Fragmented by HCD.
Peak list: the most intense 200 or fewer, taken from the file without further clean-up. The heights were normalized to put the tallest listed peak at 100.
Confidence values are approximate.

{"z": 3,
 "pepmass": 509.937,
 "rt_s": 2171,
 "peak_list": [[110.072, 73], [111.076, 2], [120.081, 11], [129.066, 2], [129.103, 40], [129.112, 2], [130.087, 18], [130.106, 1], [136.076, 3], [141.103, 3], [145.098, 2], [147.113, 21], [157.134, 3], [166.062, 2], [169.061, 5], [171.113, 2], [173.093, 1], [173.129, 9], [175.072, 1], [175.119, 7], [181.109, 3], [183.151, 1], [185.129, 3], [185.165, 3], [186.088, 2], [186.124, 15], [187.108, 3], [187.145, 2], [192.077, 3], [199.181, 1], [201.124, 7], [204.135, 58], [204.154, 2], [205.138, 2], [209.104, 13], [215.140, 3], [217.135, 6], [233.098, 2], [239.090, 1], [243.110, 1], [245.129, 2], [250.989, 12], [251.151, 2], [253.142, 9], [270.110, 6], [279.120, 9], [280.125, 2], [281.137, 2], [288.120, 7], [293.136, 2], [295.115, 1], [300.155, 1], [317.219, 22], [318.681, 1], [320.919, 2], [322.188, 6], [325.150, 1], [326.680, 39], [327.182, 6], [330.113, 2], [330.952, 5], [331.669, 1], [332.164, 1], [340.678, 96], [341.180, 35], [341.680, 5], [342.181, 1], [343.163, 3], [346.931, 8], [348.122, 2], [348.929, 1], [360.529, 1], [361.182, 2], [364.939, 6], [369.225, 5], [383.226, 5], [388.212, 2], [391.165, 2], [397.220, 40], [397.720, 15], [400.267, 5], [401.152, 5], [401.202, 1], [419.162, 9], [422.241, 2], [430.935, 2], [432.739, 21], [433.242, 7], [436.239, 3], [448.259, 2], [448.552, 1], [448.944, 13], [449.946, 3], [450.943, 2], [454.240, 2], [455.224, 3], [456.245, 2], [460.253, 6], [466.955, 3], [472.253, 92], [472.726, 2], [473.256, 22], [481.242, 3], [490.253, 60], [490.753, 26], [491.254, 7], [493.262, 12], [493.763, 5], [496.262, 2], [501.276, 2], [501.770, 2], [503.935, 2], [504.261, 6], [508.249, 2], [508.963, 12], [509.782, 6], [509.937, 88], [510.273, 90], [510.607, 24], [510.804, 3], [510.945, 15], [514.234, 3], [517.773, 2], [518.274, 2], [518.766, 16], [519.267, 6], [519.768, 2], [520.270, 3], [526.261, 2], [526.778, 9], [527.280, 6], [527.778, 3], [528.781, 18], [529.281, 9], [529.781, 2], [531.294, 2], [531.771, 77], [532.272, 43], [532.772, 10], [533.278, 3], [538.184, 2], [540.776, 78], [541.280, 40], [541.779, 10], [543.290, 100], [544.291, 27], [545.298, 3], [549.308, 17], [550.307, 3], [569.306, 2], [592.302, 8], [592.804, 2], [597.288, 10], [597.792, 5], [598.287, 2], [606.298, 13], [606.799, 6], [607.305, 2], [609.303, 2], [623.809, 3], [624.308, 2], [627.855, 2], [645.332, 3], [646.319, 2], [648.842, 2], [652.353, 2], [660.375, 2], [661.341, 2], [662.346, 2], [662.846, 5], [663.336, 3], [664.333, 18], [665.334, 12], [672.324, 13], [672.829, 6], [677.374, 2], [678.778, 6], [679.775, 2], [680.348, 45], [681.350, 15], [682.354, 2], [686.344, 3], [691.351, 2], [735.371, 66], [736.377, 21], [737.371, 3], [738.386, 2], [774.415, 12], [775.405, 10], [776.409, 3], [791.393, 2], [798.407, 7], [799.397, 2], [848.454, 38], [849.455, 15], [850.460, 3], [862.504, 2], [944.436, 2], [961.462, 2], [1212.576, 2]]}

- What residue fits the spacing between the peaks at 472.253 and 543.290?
  Peak-to-peak difference 71.037; matches alanine (A), residue mass 71.037.

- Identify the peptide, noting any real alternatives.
  RISDAHLADTMIGK
ID confidence: 0.99

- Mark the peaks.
  110.072	imm(H)
111.076	imm(H) iso1
129.103	y1-18
129.112	a1
130.087	y1-17
130.106	y1-18 iso1
147.113	y1
157.134	int(LA-28)
171.113	int(IG)
173.129	int(IS-28)
181.109	int(AH-28)
185.129	int(LA)
186.124	y2-18
187.108	y2-17
201.124	int(IS)
204.135	y2
205.138	y2 iso1
209.104	int(AH)
233.098	int(TM)
251.151	int(HL)
270.110	int(ADT-18)
288.120	int(ADT)
300.155	int(LAD)
317.219	y3
322.188	int(AHL)
330.113	int(DTM-18)
331.669	b6-18(2+)
332.164	b6-17(2+)
340.678	b6(2+)
341.180	b6(2+) iso1
341.680	b6(2+) iso2
342.181	b6(2+) iso3
348.122	int(DTM)
388.212	b7-18(2+)
397.220	b7(2+)
397.720	b7(2+) iso1
401.202	int(LADT)
419.162	int(ADTM)
432.739	b8(2+)
433.242	b8(2+) iso1
448.259	y4
454.240	b4-18
455.224	b4-17
472.253	b4
473.256	b4 iso1
490.253	b9(2+)
490.753	b9(2+) iso1
491.254	b9(2+) iso2
493.262	y9(2+)
493.763	y9(2+) iso1
503.935	precursor-18(3+)
504.261	precursor-17(3+)
509.937	precursor(3+)
510.273	precursor(3+) iso1
510.607	precursor(3+) iso2
510.945	precursor(3+) iso3
526.261	b5-17
528.781	y10(2+)
529.281	y10(2+) iso1
529.781	y10(2+) iso2
531.294	y5-18
531.771	b10-18(2+)
532.272	b10-18(2+) iso1
532.772	b10-18(2+) iso2
533.278	b10-18(2+) iso3
540.776	b10(2+)
541.280	b10(2+) iso1
541.779	b10(2+) iso2
543.290	b5
544.291	b5 iso1
545.298	b5 iso2
549.308	y5
550.307	y5 iso1
597.288	b11-18(2+)
597.792	b11-18(2+) iso1
606.298	b11(2+)
606.799	b11(2+) iso1
607.305	b11(2+) iso2
646.319	y6-18
652.353	a6
662.846	b12(2+)
664.333	y6
665.334	y6 iso1
680.348	b6
681.350	b6 iso1
682.354	b6 iso2
691.351	b13(2+)
735.371	y7
736.377	y7 iso1
848.454	y8
849.455	y8 iso1
850.460	y8 iso2

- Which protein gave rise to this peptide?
  Spindlin-1 (SPIN1, Q9Y657), residues 122 to 135.

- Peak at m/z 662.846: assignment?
  The ion b12(2+) accounts for m/z 662.846: the first 12 residues (RISDAHLADTMI), charge 2+.

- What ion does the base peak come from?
  The signal at m/z 543.290 is annotated b5: the first 5 residues (RISDA), charge 1+.